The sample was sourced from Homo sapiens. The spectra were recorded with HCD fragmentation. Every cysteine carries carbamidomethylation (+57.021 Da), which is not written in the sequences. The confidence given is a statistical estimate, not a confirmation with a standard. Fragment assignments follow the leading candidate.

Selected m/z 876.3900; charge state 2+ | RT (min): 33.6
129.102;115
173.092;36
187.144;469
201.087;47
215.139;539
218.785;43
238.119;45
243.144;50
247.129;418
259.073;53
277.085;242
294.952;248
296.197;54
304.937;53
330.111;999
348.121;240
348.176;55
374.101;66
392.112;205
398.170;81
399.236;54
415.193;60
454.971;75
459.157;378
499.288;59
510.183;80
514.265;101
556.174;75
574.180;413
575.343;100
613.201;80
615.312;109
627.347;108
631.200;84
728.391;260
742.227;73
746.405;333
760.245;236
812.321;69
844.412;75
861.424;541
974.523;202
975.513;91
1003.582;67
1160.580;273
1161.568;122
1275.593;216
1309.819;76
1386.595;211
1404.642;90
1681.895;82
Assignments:
y2+ +LD 247.129
y3+ +T 348.176
y5+ +KV 575.343
y7+ +GN 746.405
y8+ +D 861.424
y9+ +I 974.523
y11+ +GE 1160.580
y12+ +D 1275.593
y13+ +E 1404.642
b2+ +EA 201.087
b3+ +M(ox) 348.121
y7-H2O+ 728.391
y8-NH3+ 844.412
b3-H2O+ 330.111
b4-H2O+ 459.157
b5-H2O+ 574.180
b6-H2O+ 631.200
b7-H2O+ 760.245
b13-H2O+ 1386.595
a2+ 173.092
internal-TL-CO 187.144
internal-TL 215.139
internal-NK 243.144
internal-M(ox)E-H2O 259.073
internal-M(ox)E 277.085
internal-M(ox)ED-H2O 374.101
internal-M(ox)ED 392.112
internal-GNKV 399.236
internal-DGNK 415.193
Call: EAM(ox)EDGEIDGNKVTLD 99%
Modifications: oxidation on M3
Calculated mass: 1750.7567 Da
Precursor mass error: +5.0 ppm
Protein: Nucleolin (NCL, P19338)
Residues: 628-643
Order not fixed by the main ion series: E1-A2, G6-E7, G10-N11, K12-V13, L15-D16